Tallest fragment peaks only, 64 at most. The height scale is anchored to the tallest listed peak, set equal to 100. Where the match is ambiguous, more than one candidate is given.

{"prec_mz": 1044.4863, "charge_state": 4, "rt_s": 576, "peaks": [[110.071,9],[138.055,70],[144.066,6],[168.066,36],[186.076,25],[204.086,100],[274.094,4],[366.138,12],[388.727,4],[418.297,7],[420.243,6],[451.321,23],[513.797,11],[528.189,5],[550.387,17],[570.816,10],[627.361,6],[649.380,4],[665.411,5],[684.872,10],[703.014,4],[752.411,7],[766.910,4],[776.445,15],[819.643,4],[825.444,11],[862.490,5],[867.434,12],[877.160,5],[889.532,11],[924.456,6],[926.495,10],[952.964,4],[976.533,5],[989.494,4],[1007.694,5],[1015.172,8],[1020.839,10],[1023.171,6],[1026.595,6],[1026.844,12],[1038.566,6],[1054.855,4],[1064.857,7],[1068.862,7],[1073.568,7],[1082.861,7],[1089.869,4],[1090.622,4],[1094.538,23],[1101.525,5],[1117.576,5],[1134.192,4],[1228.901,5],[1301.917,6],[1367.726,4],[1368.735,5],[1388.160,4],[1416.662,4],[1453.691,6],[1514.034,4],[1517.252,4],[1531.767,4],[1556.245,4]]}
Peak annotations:
  110.071 immonium H
  138.055 HexNAc fragment
  144.066 HexNAc fragment
  168.066 HexNAc-2H2O
  186.076 HexNAc-H2O
  204.086 HexNAc
  366.138 HexHexNAc
  420.243 b1
  451.321 y1
  513.797 b7^2
  528.189 Hex2HexNAc
  550.387 y2
  570.816 b8^2
  627.361 b9^2
  665.411 y3
  684.872 b10^2
  776.445 b5
  825.444 y4
  867.434 b13^2
  889.532 b6
  924.456 b14^2
  926.495 y5
  952.964 b15^2
  1026.595 b7
  1026.844 Y0^3
  1073.568 y6
  1094.538 Y1^3
  1368.735 b10
Potential peptides:
- (tmtpro)-DGSIVIHNLDYSDN(HexNAc3Hex3)GTFTC(cam)DVK(tmtpro) isolated at M+1 (confidence 0.90)
Mods: a TMTpro tag on the N-terminus, an N-glycan of composition HexNAc3Hex3 on N14, carbamidomethylation on C19 and a TMTpro tag on K22; Theoretical neutral mass: 4172.9227 Da; Explained intensity: 72%; Backbone bonds with an ion: 16 of 21; Organism: Homo sapiens; Residues whose order the peaks leave open: G2-V5, Y11-D13

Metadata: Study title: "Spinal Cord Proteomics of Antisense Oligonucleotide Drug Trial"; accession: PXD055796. The sample originates from Homo sapiens. Sample details: run type: fraction series; material: spinal cord tissue; extract: high-pH reversed-phase peptide fraction; fraction: 60. Proteins were proteolysed with trypsin. Fragmentation: HCD; instrument: Orbitrap Astral.